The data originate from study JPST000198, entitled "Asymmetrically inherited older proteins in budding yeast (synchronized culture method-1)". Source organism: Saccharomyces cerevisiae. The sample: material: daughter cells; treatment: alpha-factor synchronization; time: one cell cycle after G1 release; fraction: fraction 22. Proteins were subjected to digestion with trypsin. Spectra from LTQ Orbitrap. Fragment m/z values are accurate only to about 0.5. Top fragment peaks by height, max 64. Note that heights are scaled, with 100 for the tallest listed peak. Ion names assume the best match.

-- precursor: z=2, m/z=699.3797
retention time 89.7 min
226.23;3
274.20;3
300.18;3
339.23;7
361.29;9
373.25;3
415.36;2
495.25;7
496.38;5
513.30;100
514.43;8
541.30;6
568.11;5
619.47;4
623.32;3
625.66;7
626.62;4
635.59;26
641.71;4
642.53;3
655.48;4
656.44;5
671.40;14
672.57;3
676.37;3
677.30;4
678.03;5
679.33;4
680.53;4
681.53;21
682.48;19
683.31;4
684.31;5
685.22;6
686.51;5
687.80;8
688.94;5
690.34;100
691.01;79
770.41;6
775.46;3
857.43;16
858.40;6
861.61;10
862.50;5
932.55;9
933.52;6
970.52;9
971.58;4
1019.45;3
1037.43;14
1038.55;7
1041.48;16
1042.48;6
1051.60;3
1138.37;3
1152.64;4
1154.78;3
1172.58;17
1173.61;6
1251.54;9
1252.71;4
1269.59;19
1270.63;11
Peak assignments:
* 361.29 = y3
* 623.32 = y5
* 770.41 = y6
* 857.43 = y7
* 970.52 = y8
* 1041.48 = y9
* 1172.58 = y10
* 1269.59 = y11
* 635.59 = y11^2
* 226.23 = b2
* 541.30 = b5
* 775.46 = b7
* 1037.43 = b9
* 1138.37 = b10
* 1251.54 = b11
* 339.23 = b3-H2O
* 1019.45 = b9-H2O
* 513.30 = a5
* 690.34 = prec-H2O^2
* 858.40 = y7+i
* 971.58 = y8+i
* 1038.55 = b9+i
* 1042.48 = y9+i
* 1173.61 = y10+i
* 1270.63 = y11+i
Best hit: KPMALSFFDTLK
Confidence in the match: 0.99
Other candidates: none close
Modifications: none | Elemental formula: C66H104N14O17S | Calculated mass: 1396.7425 Da | Mass error: +1.7 ppm | Bonds covered: 10 of 11 | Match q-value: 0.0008 | Protein match: Methylthioribulose-1-phosphate dehydratase (MDE1, P47095) | Measured neutral mass: 1396.745 Da | Stretches of unproven order: F8-D9